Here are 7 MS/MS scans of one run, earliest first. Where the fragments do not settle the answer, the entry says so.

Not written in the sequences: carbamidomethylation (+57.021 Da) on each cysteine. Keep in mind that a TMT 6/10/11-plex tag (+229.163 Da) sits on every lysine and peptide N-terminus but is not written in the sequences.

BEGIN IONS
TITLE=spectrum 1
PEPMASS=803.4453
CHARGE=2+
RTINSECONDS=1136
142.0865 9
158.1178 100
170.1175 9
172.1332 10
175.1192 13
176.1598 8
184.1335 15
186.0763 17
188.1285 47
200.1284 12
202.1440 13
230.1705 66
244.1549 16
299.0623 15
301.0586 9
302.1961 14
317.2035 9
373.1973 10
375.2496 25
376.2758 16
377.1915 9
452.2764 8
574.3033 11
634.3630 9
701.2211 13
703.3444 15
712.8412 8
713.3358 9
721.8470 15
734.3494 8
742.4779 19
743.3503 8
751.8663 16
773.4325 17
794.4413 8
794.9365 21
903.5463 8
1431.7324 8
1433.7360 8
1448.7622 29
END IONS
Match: SQEELREEK, 0.98
Marked peaks: 376.2758 y(1), 634.3630 y(3), 903.5463 y(5), 452.2764 y(5)++, 317.2035 b(1), 574.3033 b(3), 703.3444 b(4), 773.4325 y(4)-NH3, 794.4413 precursor-H2O++, 794.9365 precursor-NH3++, 230.1705 cleaved tag

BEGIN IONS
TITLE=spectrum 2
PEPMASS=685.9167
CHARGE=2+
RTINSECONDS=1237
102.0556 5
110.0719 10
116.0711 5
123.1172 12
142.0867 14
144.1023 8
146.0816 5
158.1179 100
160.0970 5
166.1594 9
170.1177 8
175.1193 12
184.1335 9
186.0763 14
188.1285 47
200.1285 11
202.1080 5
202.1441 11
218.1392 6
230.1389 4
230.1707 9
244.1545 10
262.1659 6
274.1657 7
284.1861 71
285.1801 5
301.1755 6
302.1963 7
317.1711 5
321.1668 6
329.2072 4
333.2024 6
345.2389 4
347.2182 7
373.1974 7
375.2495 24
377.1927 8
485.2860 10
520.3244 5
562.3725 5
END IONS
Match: unassigned

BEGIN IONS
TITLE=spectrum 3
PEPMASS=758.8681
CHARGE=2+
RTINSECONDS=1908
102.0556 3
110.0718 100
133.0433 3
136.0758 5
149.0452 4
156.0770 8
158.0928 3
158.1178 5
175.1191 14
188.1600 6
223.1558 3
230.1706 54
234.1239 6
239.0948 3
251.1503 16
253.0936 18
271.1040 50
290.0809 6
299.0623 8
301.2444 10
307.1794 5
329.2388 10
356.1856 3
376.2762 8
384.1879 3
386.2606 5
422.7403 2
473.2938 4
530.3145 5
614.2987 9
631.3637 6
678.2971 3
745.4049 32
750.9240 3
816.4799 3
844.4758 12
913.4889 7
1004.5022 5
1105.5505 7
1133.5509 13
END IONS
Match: VGSGTNVCELHD, 0.99
Marked peaks: 271.1040 y(2), 384.1879 y(3), 329.2388 b(1), 386.2606 b(2), 473.2938 b(3), 530.3145 b(4), 631.3637 b(5), 745.4049 b(6), 844.4758 b(7), 1004.5022 b(8), 1133.5509 b(9), 253.0936 y(2)-H2O, 301.2444 a(1), 816.4799 a(7), 1105.5505 a(9), 223.1558 internal LH-CO, 251.1503 internal LH, 290.0809 internal CE, 102.0556 imm E, 110.0718 imm H, 133.0433 imm C(cam), 230.1706 cleaved tag

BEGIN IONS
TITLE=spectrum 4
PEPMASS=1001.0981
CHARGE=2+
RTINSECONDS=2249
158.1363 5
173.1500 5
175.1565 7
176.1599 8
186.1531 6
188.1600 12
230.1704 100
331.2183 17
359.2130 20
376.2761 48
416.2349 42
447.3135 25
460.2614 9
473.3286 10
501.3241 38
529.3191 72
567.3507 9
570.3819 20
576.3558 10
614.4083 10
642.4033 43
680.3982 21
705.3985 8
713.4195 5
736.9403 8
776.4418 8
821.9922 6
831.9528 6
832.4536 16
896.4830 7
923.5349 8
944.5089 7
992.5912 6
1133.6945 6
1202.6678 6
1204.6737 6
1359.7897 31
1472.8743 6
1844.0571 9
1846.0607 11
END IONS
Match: EGILPEKAEEAK, 0.99
Marked peaks: 376.2761 y(1), 447.3135 y(2), 576.3558 y(3), 705.3985 y(4), 776.4418 y(5), 1133.6945 y(6), 567.3507 y(6)++, 1359.7897 y(8), 680.3982 y(8)++, 1472.8743 y(9), 736.9403 y(9)++, 821.9922 y(11)++, 359.2130 b(1), 416.2349 b(2), 529.3191 b(3), 642.4033 b(4), 713.4195 b(9)++, 331.2183 a(1), 501.3241 a(3), 614.4083 a(4), 992.5912 precursor-NH3++, 230.1704 cleaved tag

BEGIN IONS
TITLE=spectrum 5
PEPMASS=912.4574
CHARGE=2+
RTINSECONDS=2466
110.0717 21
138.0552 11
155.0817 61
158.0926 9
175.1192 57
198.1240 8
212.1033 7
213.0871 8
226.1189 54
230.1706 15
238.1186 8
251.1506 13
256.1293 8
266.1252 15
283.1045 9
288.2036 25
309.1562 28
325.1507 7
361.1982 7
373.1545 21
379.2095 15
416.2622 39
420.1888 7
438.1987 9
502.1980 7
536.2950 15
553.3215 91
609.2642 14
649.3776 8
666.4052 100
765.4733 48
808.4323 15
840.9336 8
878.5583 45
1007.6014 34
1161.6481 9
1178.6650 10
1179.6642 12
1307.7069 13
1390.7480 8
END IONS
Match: no peptide assigned

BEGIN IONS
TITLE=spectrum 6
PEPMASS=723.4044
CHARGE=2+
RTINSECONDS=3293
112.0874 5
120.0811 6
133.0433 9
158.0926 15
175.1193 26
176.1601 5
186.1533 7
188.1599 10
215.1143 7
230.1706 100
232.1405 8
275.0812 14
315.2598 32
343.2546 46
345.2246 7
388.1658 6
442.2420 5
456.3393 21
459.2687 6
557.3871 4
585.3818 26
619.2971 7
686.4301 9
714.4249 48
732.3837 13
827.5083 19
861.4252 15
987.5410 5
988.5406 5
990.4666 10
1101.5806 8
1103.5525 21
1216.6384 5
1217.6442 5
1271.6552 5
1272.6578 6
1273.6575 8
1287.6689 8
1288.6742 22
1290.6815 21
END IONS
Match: LLEEICNLGR, 0.99
Marked peaks: 175.1193 y(1), 232.1405 y(2), 345.2246 y(3), 459.2687 y(4), 619.2971 y(5), 732.3837 y(6), 861.4252 y(7), 990.4666 y(8), 1103.5525 y(9), 343.2546 b(1), 456.3393 b(2), 585.3818 b(3), 714.4249 b(4), 827.5083 b(5), 987.5410 b(6), 1101.5806 b(7), 158.0926 y(1)-NH3, 215.1143 y(2)-NH3, 442.2420 y(4)-NH3, 315.2598 a(1), 557.3871 a(3), 686.4301 a(4), 275.0812 internal CN, 388.1658 internal ICN, 112.0874 imm R-NH3, 133.0433 imm C(cam), 230.1706 cleaved tag, 988.5406 b(6) iso1

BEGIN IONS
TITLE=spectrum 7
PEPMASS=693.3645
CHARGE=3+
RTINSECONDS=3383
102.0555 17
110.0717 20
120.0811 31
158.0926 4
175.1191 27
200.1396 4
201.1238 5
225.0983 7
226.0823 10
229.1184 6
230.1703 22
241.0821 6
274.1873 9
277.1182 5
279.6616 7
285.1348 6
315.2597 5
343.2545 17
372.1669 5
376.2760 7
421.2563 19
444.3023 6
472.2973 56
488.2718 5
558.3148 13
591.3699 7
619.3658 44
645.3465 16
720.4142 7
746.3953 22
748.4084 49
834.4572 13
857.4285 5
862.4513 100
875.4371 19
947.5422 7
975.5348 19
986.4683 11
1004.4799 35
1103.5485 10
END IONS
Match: LEFENLVEETSHFVR, 0.99
Marked peaks: 175.1191 y(1), 274.1873 y(2), 421.2563 y(3), 558.3148 y(4), 279.6616 y(4)++, 645.3465 y(5), 746.3953 y(6), 875.4371 y(7), 1004.4799 y(8), 1103.5485 y(9), 343.2545 b(1), 472.2973 b(2), 619.3658 b(3), 748.4084 b(4), 862.4513 b(5), 975.5348 b(6), 158.0926 y(1)-NH3, 857.4285 y(7)-H2O, 986.4683 y(8)-H2O, 315.2597 a(1), 444.3023 a(2), 591.3699 a(3), 720.4142 a(4), 834.4572 a(5), 947.5422 a(6), 201.1238 internal VE-CO, 225.0983 internal SH, 229.1184 internal VE, 277.1182 internal EF, 285.1348 internal HF, 372.1669 internal SHF, 102.0555 imm E, 110.0717 imm H, 120.0811 imm F, 230.1703 cleaved tag

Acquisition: The origin of the sample is Mus musculus. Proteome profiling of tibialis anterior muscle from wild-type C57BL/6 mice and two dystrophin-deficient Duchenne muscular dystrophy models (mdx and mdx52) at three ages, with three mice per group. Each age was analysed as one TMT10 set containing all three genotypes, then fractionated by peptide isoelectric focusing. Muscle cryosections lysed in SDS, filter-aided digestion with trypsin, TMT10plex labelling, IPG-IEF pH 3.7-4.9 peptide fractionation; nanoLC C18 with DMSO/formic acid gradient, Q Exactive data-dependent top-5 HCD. Conditions of this sample: strain: C57BL/6 background; material: tibialis anterior muscle; health: mixed: healthy and Duchenne muscular dystrophy models; multiplexed genotypes: wild type, mdx, mdx52 (3 mice each); fraction: IEF fraction 48. Enzymatic digestion was performed using trypsin. Mass spectrometer: Q Exactive. Fragmentation method: HCD.